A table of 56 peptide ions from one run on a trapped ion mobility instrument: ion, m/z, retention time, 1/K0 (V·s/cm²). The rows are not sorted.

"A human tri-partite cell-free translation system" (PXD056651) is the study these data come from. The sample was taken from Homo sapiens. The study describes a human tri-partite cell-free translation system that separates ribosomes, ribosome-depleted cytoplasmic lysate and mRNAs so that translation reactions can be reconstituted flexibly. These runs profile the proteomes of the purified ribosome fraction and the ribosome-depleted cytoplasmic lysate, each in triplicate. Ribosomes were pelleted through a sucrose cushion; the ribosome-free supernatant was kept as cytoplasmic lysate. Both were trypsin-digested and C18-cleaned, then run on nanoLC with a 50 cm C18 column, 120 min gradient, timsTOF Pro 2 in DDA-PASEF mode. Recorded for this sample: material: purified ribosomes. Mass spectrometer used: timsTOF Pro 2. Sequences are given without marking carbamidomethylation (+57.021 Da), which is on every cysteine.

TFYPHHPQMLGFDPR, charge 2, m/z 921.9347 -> 1/K0 1.115, RT 57.1 min
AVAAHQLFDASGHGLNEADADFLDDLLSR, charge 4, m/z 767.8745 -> 1/K0 0.879, RT 102.7 min
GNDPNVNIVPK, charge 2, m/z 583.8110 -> 1/K0 0.878, RT 42.3 min
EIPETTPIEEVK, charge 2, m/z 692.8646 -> 1/K0 0.976, RT 56.6 min
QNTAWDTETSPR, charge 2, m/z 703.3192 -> 1/K0 0.968, RT 30.5 min
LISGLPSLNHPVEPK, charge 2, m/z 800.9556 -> 1/K0 1.081, RT 64.3 min
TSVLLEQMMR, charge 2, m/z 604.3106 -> 1/K0 0.897, RT 73.7 min
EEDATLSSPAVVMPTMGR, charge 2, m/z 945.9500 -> 1/K0 1.106, RT 77.6 min
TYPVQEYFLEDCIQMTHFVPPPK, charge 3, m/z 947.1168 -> 1/K0 1.054, RT 101.2 min
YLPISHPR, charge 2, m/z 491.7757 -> 1/K0 0.843, RT 26.8 min
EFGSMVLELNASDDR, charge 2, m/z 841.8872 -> 1/K0 1.064, RT 81.3 min
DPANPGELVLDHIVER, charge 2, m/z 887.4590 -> 1/K0 1.151, RT 87.6 min
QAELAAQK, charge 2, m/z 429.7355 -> 1/K0 0.749, RT 11.8 min
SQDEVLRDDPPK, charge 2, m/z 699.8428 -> 1/K0 0.964, RT 23.6 min
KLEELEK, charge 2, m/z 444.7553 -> 1/K0 0.793, RT 14.9 min
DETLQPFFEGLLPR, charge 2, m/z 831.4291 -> 1/K0 1.027, RT 104.8 min
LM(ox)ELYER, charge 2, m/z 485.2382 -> 1/K0 0.824, RT 32.4 min
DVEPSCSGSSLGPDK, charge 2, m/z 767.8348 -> 1/K0 0.982, RT 31.4 min
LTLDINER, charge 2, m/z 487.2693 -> 1/K0 0.830, RT 52.1 min
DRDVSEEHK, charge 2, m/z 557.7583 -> 1/K0 0.808, RT 5.5 min
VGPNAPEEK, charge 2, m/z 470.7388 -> 1/K0 0.775, RT 14.4 min
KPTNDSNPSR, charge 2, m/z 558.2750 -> 1/K0 0.834, RT 4.3 min
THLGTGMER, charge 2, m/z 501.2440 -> 1/K0 0.817, RT 13.8 min
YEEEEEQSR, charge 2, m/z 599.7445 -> 1/K0 0.872, RT 9.8 min
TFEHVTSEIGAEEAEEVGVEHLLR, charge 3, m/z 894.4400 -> 1/K0 0.991, RT 80.6 min
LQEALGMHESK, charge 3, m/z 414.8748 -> 1/K0 0.746, RT 24.3 min
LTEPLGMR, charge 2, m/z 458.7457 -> 1/K0 0.781, RT 43.9 min
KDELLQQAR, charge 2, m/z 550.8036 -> 1/K0 0.857, RT 20.0 min
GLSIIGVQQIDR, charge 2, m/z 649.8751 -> 1/K0 0.939, RT 74.0 min
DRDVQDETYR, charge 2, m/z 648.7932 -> 1/K0 0.925, RT 14.3 min
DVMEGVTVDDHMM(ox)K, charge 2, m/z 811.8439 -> 1/K0 1.064, RT 48.0 min
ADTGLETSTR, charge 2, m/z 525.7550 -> 1/K0 0.849, RT 16.3 min
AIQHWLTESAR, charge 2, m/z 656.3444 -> 1/K0 0.985, RT 41.0 min
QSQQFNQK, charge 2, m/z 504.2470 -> 1/K0 0.819, RT 9.4 min
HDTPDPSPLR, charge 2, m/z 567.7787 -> 1/K0 0.874, RT 23.1 min
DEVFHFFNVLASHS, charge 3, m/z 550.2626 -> 1/K0 0.794, RT 101.3 min
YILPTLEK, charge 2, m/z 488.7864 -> 1/K0 0.833, RT 66.5 min
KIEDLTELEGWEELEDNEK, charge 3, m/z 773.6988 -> 1/K0 0.987, RT 84.7 min
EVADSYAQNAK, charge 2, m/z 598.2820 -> 1/K0 0.892, RT 17.6 min
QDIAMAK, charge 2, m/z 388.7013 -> 1/K0 0.752, RT 18.5 min
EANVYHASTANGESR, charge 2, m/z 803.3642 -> 1/K0 1.002, RT 13.2 min
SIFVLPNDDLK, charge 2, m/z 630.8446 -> 1/K0 0.934, RT 81.3 min
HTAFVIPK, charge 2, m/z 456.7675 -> 1/K0 0.810, RT 37.8 min
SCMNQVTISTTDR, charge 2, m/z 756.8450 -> 1/K0 0.985, RT 38.2 min
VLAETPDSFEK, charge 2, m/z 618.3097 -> 1/K0 0.913, RT 45.7 min
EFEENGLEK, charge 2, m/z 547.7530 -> 1/K0 0.887, RT 28.9 min
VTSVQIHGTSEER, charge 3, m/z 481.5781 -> 1/K0 0.782, RT 19.9 min
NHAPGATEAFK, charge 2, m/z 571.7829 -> 1/K0 0.861, RT 16.6 min
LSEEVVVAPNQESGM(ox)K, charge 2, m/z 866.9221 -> 1/K0 1.053, RT 44.9 min
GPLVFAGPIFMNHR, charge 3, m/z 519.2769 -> 1/K0 0.800, RT 86.3 min
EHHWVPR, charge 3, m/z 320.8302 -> 1/K0 0.672, RT 13.1 min
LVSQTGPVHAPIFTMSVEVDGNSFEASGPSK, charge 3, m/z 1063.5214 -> 1/K0 1.052, RT 89.5 min
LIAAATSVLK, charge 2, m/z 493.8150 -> 1/K0 0.828, RT 57.9 min
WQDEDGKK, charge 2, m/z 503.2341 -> 1/K0 0.810, RT 8.9 min
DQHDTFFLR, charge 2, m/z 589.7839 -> 1/K0 0.897, RT 55.2 min
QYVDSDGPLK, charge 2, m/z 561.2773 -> 1/K0 0.871, RT 34.3 min